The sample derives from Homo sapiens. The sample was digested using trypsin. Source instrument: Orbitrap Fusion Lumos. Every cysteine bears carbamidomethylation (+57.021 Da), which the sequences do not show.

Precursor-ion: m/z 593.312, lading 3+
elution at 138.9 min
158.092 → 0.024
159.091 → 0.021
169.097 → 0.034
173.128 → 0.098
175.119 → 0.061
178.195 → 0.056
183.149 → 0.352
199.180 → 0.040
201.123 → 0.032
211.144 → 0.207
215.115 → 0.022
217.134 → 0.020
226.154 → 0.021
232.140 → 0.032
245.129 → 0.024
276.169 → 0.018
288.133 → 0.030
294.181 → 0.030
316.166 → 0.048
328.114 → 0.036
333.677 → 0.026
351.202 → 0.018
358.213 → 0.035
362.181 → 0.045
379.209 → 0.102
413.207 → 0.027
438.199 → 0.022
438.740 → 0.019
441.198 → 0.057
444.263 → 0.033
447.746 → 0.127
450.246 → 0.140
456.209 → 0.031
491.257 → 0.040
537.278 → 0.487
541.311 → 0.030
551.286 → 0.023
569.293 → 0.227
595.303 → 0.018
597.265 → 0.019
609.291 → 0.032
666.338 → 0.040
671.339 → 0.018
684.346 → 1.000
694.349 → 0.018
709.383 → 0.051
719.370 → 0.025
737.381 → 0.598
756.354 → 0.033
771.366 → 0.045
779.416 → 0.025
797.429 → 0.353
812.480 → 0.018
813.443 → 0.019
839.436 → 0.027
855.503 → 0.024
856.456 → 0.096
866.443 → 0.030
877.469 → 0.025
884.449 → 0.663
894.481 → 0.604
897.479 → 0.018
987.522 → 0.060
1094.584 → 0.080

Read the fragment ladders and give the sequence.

The precursor, m/z 593.312 with charge state 3+, has neutral mass 1776.914 Da.

y ladder, starting at 19.018 for water plus a proton, read from the C-terminus:
y1 175.119: +156.101 = R
y2 232.140: +57.021 = G
y3 379.209: +147.069 = F
y4 450.246: +71.037 = A
y5 537.278: +87.032 = S
y6 684.346: +147.068 = F
y7 797.429: +113.083 = L/I
y8 894.481: +97.052 = P
From: last y ion; to: whole peptide (MH+); difference: 883.44 = an unread stretch

Starting from a proton (1.007), the b series reads from the N-terminus:
b2 226.154: +225.147 = a gap that could be K + P
b4 456.209: +230.055 = a mass that would fit D + D
b5 569.293: +113.084 = L/I
b6 666.338: +97.045 = P
b7 737.381: +71.043 = A
b8 884.449: +147.068 = F
b10 1094.584: +210.135 = a gap that could be L/I + P

That gives <225.147><230.055>LPAFPLFSAFGR; these steps do not settle the rest. Mass does not tell L from I, so L stands for either.

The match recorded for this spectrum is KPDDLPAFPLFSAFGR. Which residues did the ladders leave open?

KP accounts for the 225.147 gap (calc. 225.148).
DD accounts for the 230.055 gap (calc. 230.054).
The whole peptide comes to 1776.920 Da, against 1776.914 measured.

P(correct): 99%
What each peak is: 158.09 [y1-NH3], 169.10 [PA internal], 175.12 [y1], 183.15 [LP-CO internal], 211.14 [LP internal], 215.12 [y2-NH3], 217.13 [FP-CO internal], 226.15 [b2], 232.14 [y2], 245.13 [FP internal], 316.17 [PAF internal], 328.11 [PDD internal], 333.68 [b6++], 358.21 [FPL internal], 362.18 [y3-NH3], 379.21 [y3], 438.20 [b4-H2O], 438.74 [y8-H2O++], 441.20 [PDDL internal], 447.75 [y8++], 450.25 [y4], 456.21 [b4], 491.26 [b9++], 537.28 [y5], 551.29 [b5-H2O], 569.29 [b5], 609.29 [PDDLPA internal], 666.34 [b6], 684.35 [y6], 709.38 [a7], 737.38 [b7], 779.42 [y7-H2O], 797.43 [y7], 856.46 [a8], 866.44 [b8-H2O], 884.45 [b8], 894.48 [y8], 1094.58 [b10]